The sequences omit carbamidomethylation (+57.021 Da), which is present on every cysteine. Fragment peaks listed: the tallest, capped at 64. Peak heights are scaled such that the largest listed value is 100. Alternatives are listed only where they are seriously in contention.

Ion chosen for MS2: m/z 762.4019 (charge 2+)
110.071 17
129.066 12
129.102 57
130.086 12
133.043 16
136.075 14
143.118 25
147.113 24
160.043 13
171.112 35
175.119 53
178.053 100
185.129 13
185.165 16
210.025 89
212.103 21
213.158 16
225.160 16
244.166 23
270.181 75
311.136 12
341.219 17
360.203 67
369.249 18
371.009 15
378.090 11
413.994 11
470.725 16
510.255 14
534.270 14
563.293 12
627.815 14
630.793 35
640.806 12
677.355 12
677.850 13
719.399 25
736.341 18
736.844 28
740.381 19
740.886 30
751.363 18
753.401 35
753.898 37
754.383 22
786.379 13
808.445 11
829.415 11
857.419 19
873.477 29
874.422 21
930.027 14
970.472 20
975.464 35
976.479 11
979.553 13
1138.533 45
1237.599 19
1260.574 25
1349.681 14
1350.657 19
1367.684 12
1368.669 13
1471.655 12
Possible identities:
1) GIVVYTGDRTVMGR - 0.90
Calculated monoisotopic mass: 1522.7926 Da
Error: -2.2 ppm
Intensity explained: 32%
Bond coverage: 6 of 13
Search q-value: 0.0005
Measured neutral mass: 1522.789 Da
Identified fragments: 270.181 [b3]; 175.119 [y1]; 1138.533 [y10-17]; 753.898 [precursor-18(2+) 13C]; 975.464 [y9-17]; 171.112 [b2]; 753.401 [precursor-18(2+)]; 143.118 [a2]; 719.399 [y6]; 874.422 [y8-17]; 1237.599 [y11-17]; 369.249 [b4]; 627.815 [y11(2+)]; 1349.681 [b13]; 136.075 [Y immonium]; 563.293 [y5]; 677.355 [y12(2+)]

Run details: Species in the dataset: Homo sapiens and Mus musculus. The protease used was trypsin. The mass spectrometer was Q Exactive.